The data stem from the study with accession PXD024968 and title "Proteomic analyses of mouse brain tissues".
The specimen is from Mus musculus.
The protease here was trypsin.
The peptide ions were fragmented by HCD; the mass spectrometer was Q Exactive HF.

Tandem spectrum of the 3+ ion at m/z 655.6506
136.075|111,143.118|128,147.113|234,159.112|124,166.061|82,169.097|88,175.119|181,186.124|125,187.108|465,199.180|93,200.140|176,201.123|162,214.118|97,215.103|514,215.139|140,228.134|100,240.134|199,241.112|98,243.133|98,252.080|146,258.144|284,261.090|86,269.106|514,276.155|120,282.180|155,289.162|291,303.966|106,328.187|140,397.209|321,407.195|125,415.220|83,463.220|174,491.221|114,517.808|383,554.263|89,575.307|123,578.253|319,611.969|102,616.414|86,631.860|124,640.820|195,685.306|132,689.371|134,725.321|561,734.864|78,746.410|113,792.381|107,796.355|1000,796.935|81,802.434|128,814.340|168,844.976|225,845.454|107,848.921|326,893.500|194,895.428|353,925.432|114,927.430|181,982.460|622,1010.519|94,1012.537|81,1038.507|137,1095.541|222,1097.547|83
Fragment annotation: 147.11 y1 +K; 276.16 y2 +E; 407.20 y3 +M; 554.26 y4 +F; 685.31 y5 +M; 814.34 y6 +E; 927.43 y7 +I; 1097.55 y9 +GI; 734.86 y12(2+) +RNT; 792.38 y13(2+) +D; 848.92 y14(2+) +I; 611.97 y15(3+) +H; 269.11 b2 +MH; 925.43 b8; 463.22 b8(2+); 1038.51 b9 +I; 640.82 b11(2+) +IE; 258.14 y2-18; 241.11 a2; 1010.52 a9
Sequence: MHIDRNTGIIEMFMEK, probability 99%
Mods: none; Share of listed intensity explained: 27%; Source protein: Myomesin-1 (Myom1, Q62234); Taxon: Mus musculus; Order not shown by the fragments: R5-T7
Another precursor seems to contribute: DVLSVAFSSDNR, 2+, precursor 655.32. Ions: 175.12 y1; 215.10 b2; 289.16 y2; 328.19 b3; 415.22 b4; 491.22 y4; 578.25 y5; 725.32 y6; 796.36 y7; 895.43 y8; 982.46 y9; 1095.54 y10